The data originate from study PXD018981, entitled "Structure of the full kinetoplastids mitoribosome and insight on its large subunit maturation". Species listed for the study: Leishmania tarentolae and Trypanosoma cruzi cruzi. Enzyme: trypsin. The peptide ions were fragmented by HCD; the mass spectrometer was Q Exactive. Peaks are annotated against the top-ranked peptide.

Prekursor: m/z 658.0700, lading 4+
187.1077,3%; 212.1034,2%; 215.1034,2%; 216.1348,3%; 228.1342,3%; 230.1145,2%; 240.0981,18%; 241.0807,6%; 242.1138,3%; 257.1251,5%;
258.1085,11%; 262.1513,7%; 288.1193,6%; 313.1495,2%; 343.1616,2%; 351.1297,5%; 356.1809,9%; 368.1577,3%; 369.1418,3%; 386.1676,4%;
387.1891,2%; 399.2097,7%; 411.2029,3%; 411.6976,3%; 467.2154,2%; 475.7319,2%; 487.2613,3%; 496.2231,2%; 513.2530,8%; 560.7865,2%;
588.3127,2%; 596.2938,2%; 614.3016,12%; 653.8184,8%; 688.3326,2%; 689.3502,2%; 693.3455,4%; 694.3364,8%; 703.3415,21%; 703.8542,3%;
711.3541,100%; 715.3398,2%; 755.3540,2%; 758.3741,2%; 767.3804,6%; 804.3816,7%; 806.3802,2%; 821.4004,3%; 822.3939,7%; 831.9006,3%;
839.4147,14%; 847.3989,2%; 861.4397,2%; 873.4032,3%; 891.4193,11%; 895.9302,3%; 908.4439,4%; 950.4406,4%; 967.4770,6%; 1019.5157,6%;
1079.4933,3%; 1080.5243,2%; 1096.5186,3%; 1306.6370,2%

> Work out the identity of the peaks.
mz,ion
187.1077,internal DV-CO
215.1034,internal DV
216.1348,internal SK
228.1342,internal VQ
230.1145,internal QE-CO
240.0981,internal QE-H2O
242.1138,b3-H2O
257.1251,internal QQ
258.1085,internal QE
262.1513,y2
288.1193,internal TAD
313.1495,b4-H2O
343.1616,b7-H2O^2+
356.1809,y6^2+
368.1577,internal QEQ-H2O
386.1676,internal QEQ
387.1891,internal TADV
399.2097,y3
411.2029,y7-H2O^2+
411.6976,y7-NH3^2+
475.7319,y8-NH3^2+
487.2613,b5
496.2231,y4-NH3
513.2530,y4
560.7865,b11^2+
588.3127,b6
596.2938,b12^2+
614.3016,y5
653.8184,b13^2+
693.3455,y6-H2O
694.3364,y6-NH3
703.3415,b7
711.3541,y6
755.3540,y13^2+
758.3741,b15-H2O^2+
767.3804,b15^2+
804.3816,b8
821.4004,y7-H2O
822.3939,y7-NH3
831.9006,b16^2+
839.4147,y7
873.4032,b9-H2O
891.4193,b9
895.9302,b17^2+
950.4406,y8-NH3
967.4770,y8
1019.5157,b10
1079.4933,y9-NH3
1096.5186,y9
1306.6370,b13

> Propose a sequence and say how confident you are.
ASTARTDTSKTADVQEQQPTNHSR [firm]

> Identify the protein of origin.
Uncharacterized protein (LtaPh_1503300, A0A640KHI2, Leishmania tarentolae), residues 168 to 191.

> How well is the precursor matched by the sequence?
The m/z calculates to 658.0695, so the error is +0.8 ppm.